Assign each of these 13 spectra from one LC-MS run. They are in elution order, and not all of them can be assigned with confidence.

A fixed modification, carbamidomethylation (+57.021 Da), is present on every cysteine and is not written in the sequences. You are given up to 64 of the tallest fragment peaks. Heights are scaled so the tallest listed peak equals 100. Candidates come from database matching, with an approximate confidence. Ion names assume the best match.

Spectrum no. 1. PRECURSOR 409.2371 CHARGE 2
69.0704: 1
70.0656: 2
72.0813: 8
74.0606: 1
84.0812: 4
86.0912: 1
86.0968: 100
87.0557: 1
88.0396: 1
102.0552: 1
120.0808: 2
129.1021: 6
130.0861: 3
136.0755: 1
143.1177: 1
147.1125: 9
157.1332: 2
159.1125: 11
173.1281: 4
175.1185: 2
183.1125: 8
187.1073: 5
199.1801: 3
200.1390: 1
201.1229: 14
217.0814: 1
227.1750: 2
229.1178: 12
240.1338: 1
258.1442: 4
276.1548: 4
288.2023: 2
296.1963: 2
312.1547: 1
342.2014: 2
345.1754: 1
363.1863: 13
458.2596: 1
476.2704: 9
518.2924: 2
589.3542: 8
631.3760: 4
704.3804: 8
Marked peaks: y1 (147.1125), y2 (276.1548), y3 (363.1863), y4 (476.2704), y5 (589.3542), y6 (704.3804), b2 (229.1178), b3 (342.2014), y1-H2O (129.1021), y1-NH3 (130.0861), y2-H2O (258.1442), y3-H2O (345.1754), y4-H2O (458.2596), a2 (201.1229), internal IL-CO (199.1801), internal SE (217.0814), internal IL (227.1750), Imm-K-NH3 (84.0812), Imm-L/I (86.0968), Imm-D (88.0396), Imm-E (102.0552)
Match: LDILSEK - very likely, 95%
PTMs: none | Calculated mass: 816.4593 Da | Precursor mass error: +0.4 ppm

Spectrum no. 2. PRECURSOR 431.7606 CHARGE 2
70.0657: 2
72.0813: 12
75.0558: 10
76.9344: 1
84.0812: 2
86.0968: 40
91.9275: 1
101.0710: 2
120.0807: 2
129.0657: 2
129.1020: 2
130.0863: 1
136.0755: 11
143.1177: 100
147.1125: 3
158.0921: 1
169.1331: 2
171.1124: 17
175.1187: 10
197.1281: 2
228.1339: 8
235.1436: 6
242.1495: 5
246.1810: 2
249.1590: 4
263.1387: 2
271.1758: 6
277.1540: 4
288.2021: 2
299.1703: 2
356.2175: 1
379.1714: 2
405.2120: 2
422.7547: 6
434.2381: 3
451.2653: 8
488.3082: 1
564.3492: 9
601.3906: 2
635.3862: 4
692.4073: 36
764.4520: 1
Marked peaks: nothing assigned
Match: not identified

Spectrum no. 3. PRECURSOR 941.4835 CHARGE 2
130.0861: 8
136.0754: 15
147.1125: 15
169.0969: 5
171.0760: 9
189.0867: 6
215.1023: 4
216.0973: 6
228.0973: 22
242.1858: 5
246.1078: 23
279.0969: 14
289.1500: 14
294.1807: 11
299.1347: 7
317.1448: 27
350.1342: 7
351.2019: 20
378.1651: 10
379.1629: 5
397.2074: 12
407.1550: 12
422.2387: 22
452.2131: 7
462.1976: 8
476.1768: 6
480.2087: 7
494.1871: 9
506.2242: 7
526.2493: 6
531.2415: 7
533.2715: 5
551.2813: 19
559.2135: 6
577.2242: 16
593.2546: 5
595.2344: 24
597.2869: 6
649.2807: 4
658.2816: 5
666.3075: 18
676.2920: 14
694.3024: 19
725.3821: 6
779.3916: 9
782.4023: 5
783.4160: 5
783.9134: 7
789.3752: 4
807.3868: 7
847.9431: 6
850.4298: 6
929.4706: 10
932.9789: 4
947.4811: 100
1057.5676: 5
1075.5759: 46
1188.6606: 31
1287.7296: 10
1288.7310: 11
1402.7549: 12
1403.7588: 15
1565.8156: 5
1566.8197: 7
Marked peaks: nothing assigned
Match: none found

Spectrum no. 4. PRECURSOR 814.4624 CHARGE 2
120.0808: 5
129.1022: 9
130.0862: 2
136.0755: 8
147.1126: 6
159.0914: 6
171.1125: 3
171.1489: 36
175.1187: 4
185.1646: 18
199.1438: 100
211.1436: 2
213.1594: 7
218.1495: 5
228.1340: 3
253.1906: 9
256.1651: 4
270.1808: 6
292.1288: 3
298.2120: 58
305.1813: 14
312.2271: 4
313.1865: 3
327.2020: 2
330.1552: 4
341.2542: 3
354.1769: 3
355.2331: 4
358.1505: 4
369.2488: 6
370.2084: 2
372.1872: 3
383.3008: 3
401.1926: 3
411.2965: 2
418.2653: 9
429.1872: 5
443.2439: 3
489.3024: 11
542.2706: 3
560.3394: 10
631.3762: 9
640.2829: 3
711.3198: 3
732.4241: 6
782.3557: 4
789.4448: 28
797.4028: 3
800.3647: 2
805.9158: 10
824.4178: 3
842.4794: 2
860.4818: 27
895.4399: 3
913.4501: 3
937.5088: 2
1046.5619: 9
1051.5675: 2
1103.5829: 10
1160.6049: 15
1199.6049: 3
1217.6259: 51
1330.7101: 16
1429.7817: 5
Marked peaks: y1 (175.1187), y11 (1046.5619), y12 (1103.5829), y13 (1160.6049), y14 (1217.6259), y16 (1429.7817), b2 (199.1438), b3 (312.2271), b4 (411.2965), y14-H2O (1199.6049), a2 (171.1489), a4 (383.3008), internal GGL (228.1340), internal IVG (270.1808), internal IVGG (327.2020), internal VIVG (369.2488)
Match: VVIVGGGAGGLSTASNIR - very likely, 90%
PTMs: none | Calculated mass: 1626.9053 Da | Precursor mass error: +3.0 ppm

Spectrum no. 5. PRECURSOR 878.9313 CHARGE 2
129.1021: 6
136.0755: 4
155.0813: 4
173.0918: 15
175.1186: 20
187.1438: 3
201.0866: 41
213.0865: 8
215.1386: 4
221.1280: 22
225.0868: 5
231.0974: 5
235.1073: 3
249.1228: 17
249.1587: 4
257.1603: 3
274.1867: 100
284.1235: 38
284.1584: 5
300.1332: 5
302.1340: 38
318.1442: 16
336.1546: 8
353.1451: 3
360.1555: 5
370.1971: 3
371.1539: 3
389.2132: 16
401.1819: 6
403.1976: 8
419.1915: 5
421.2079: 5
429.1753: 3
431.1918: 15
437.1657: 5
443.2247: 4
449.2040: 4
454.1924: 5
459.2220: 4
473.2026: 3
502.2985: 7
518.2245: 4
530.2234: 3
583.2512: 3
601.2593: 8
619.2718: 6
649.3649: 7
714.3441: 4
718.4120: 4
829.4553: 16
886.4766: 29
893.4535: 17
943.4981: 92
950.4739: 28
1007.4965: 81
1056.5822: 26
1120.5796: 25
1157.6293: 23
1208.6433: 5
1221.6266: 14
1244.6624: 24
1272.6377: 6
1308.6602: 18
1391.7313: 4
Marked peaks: nothing assigned
Match: no reliable match

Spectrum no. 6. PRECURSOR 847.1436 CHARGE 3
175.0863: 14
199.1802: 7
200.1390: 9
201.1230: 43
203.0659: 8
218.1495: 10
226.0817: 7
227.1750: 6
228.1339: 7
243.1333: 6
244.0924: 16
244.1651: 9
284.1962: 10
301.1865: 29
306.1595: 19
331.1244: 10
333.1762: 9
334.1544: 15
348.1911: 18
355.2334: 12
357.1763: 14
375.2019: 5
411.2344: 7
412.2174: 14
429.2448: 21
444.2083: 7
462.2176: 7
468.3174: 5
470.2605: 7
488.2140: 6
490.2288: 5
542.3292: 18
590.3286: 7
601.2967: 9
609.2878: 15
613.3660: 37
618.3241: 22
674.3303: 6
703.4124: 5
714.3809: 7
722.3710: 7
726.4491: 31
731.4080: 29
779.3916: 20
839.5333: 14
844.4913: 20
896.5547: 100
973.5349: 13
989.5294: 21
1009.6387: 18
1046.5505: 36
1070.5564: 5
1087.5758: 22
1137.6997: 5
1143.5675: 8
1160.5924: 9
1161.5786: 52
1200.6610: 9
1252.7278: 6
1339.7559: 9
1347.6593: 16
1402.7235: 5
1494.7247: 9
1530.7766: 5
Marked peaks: nothing assigned
Match: no peptide assigned

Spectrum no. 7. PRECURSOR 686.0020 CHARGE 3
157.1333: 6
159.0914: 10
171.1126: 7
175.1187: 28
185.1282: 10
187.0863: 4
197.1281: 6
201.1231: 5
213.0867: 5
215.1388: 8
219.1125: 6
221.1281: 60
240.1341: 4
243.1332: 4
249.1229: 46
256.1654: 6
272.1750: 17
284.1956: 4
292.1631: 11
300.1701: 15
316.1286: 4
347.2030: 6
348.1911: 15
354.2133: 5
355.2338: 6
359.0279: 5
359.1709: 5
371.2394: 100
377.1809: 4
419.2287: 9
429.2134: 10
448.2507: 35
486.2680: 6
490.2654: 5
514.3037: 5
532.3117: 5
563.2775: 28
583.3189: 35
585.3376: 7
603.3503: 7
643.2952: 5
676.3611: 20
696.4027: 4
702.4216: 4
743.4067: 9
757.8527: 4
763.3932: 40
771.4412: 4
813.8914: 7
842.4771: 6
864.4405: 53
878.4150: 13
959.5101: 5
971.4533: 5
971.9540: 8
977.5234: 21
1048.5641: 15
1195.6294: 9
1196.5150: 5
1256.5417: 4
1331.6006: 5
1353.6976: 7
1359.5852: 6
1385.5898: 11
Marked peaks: nothing assigned
Match: not identified

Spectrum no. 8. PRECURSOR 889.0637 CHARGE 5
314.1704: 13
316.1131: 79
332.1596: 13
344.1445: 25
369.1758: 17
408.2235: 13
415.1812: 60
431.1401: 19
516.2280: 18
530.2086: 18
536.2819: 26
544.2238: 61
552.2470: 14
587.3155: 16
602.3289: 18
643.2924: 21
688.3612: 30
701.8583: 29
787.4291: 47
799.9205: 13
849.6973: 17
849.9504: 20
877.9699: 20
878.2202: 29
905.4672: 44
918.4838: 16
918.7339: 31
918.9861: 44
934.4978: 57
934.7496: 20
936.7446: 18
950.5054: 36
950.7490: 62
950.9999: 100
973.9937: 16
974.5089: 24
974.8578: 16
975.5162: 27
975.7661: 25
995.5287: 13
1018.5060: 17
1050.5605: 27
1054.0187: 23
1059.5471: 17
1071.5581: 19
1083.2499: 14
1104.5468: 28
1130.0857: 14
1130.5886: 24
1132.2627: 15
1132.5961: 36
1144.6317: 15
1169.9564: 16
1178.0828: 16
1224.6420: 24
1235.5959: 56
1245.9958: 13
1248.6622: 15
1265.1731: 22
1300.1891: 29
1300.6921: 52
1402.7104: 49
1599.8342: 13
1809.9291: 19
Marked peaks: nothing assigned
Match: not identified

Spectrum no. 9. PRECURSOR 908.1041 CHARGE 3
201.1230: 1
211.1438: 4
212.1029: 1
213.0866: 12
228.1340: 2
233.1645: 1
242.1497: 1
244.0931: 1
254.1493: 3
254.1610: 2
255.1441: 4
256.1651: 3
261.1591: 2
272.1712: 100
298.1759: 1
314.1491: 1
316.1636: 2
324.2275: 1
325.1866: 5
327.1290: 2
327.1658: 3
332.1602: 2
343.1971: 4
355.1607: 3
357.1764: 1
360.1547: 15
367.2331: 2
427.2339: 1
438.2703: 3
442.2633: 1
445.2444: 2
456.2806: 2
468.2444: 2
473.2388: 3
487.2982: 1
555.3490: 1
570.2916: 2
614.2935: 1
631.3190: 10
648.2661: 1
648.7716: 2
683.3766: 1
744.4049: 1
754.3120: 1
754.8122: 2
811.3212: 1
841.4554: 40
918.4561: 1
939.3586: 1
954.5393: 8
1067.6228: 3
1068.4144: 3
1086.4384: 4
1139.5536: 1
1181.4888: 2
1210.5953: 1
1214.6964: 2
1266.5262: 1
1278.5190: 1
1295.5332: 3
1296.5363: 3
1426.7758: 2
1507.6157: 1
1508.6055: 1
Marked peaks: nothing assigned
Match: not identified

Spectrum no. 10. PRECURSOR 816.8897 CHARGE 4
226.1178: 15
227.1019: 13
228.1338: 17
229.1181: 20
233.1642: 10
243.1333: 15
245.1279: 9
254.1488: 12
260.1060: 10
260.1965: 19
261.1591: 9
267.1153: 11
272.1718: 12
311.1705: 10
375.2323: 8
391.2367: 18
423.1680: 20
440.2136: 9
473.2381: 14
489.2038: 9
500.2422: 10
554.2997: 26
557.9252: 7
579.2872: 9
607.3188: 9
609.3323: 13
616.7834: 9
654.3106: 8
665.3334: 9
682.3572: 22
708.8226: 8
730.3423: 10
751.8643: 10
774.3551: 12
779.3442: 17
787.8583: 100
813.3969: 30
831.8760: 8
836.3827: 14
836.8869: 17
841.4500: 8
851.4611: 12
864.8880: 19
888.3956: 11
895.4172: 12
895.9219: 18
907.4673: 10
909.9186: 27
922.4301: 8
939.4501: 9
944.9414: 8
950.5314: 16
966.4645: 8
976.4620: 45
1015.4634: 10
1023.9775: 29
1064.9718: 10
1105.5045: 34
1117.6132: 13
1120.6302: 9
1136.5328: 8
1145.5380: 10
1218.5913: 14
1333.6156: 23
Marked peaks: nothing assigned
Match: unassigned

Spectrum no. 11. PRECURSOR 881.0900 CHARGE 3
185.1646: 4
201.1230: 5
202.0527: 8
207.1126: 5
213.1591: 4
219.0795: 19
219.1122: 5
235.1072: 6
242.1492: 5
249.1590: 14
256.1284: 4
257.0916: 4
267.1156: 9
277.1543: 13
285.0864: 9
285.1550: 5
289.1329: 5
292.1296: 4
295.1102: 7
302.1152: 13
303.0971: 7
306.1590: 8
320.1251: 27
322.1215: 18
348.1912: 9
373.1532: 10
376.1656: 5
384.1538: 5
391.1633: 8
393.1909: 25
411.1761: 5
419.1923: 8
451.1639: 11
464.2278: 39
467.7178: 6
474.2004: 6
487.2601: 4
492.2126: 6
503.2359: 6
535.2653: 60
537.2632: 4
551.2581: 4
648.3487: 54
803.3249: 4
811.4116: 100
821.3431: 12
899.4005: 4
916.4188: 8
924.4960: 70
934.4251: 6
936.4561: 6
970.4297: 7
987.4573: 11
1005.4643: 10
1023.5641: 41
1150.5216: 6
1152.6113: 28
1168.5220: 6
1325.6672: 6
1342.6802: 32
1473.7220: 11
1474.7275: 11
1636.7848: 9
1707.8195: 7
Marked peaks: nothing assigned
Match: none found

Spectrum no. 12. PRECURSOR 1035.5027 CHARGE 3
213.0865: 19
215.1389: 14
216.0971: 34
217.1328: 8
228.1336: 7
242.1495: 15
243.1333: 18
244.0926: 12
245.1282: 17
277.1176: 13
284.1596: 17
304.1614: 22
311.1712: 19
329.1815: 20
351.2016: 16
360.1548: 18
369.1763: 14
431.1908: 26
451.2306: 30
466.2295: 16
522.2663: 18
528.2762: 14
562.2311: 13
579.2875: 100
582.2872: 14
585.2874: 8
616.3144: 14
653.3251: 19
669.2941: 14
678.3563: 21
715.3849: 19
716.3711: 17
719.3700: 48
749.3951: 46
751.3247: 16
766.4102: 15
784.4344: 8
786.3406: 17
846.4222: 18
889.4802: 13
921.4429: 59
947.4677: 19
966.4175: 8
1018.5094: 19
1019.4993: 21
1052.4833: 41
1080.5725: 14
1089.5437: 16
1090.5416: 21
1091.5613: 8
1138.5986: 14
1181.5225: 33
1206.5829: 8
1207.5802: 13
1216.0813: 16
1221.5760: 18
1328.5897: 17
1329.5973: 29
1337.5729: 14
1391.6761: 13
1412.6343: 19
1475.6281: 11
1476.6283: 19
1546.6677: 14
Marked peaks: nothing assigned
Match: none found

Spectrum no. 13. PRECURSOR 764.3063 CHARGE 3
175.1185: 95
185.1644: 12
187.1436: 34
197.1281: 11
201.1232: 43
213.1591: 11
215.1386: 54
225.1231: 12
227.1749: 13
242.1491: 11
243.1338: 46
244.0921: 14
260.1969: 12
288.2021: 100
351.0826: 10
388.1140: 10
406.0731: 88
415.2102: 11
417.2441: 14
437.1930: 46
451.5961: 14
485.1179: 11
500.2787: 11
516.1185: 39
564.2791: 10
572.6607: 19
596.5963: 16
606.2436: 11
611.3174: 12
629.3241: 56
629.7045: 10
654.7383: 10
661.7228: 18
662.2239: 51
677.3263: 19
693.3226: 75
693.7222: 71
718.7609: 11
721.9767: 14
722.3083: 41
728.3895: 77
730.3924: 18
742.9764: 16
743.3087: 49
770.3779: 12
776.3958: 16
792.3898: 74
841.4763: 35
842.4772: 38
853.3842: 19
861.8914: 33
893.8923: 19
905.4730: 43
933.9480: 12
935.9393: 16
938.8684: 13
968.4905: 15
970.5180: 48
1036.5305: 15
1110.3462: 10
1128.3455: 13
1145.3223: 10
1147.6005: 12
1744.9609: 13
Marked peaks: nothing assigned
Match: not identified

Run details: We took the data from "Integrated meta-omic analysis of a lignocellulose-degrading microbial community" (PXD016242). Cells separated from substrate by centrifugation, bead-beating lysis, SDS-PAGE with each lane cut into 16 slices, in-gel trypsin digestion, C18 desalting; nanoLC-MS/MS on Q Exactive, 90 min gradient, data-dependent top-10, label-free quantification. Sample conditions: organism: SEM1b microbial consortium (Ruminiclostridium thermocellum, Coprothermobacter proteolyticus, Methanothermobacter thermautotrophicus and others); material: cells from culture; medium: spruce cellulose medium; time: 18 h. The proteins had been digested by trypsin. Recorded with HCD fragmentation (instrument: Q Exactive).